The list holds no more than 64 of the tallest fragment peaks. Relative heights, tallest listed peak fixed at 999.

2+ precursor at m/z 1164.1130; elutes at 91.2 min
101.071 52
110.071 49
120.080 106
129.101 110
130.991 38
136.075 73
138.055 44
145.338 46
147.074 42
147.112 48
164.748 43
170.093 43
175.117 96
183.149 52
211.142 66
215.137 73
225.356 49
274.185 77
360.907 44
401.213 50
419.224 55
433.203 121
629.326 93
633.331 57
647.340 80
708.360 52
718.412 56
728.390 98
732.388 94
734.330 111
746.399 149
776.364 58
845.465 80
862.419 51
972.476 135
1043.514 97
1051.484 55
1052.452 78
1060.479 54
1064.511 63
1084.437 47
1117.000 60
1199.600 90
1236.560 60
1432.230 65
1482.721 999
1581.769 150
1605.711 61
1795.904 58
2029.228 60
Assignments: 1482.721 = y14 | 1581.769 = y15 | 746.399 = b7 | 972.476 = y8 | 433.203 = int. FGID | 120.080 = imm(F) | 728.390 = b7-H2O | 1043.514 = y9 | 175.117 = y1 | 629.326 = b6-H2O | 1199.600 = y11 | 647.340 = b6 | 845.465 = b8 | 274.185 = y2 | 215.137 = b2 | 776.364 = y6 | 1795.904 = y17 | 419.224 = b4 | 401.213 = b4-H2O
Sequence: TLFGIDVVPADGVAPVWNSDVR
Match probability: 0.90
Other candidates: nothing close
Precursor error: +6.7 ppm
Explained intensity: 59%
Backbone bonds with an ion: 12 of 21
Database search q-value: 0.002
Stretches of unproven order: T1-L2, F3-G4, P9-D11, G12-V13, P15-V16, W17-D20

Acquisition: The biological material was derived from Arabidopsis thaliana. The sample: material: seedling; treatment: dexamethasone (DEX); dose: 10 uM; time: 6 h; medium: Murashige and Skoog medium; extract: ubiquitin remnant (K-ε-GG) peptide immunoprecipitation. Protein digestion was performed with trypsin. Recorded with HCD fragmentation (instrument: Q Exactive Plus).